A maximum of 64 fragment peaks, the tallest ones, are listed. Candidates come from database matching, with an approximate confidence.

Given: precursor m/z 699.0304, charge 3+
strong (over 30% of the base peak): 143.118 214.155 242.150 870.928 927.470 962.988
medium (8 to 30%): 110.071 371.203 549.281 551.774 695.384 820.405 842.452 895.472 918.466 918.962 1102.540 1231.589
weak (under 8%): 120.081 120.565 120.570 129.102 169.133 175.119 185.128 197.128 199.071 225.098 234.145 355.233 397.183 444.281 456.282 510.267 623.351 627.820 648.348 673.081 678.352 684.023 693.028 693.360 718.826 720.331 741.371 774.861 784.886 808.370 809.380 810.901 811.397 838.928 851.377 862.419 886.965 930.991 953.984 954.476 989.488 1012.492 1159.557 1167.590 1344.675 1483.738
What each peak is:
- 234.145: y2
- 371.203: y3
- 695.384: y6
- 842.452: y7
- 989.488: y8
- 1231.589: y10
- 1344.675: y11
- 741.371: y12^2
- 784.886: y13^2
- 820.405: y14^2
- 870.928: y15^2
- 927.470: y16^2
- 962.988: y17^2
- 242.150: b2
- 355.233: b3
- 456.282: b4
- 129.102: y1-18
- 678.352: y6-17
- 1167.590: y10-64
- 811.397: y14-18^2
- 838.928: y15-64^2
- 862.419: y15-17^2
- 895.472: y16-64^2
- 918.466: y16-18^2
- 918.962: y16-17^2
- 930.991: y17-64^2
- 953.984: y17-18^2
- 954.476: y17-17^2
- 143.118: a1
- 214.155: a2
- 693.028: prec-18^3
- 693.360: prec-17^3
- 185.128: internal AL
- 225.098: internal SH
- 397.183: internal TASH
- 549.281: internal PNIHS
- 110.071: immonium H
- 120.081: immonium F
Best match: [Carbamidomethyl]-LALTASHINQM[Oxidation]FPNIHSK
P(correct): 0.85
Could also be: another sequence or form, 0.15
Modified residues: carbamidomethylation on the N-terminus and oxidation on M11
Molecular formula: C92H147N27O27S
Precursor mass error: +0.6 ppm
Intensity explained: 84%
Bond coverage: 13 of 17
Protein: Condensin complex subunit dpy-26 (dpy-26, G5EGE9)
Taxon: Caenorhabditis elegans

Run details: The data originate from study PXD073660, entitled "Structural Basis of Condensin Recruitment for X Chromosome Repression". The sample was prepared from Caenorhabditis elegans. Recombinant proteins cross-linked with 0.5 mM BS3, cross-linked bands excised from SDS-PAGE, in-gel trypsin digest; Vanquish Neo with 50 cm µPAC Neo column, 60 min gradient; Orbitrap Ascend DDA, stepped HCD. The sample: treatment: BS3 cross-linking; dose: 0.5 mM BS3; extract: in-gel trypsin digest of cross-linked bands. Protease used: trypsin. Instrument: Orbitrap Ascend.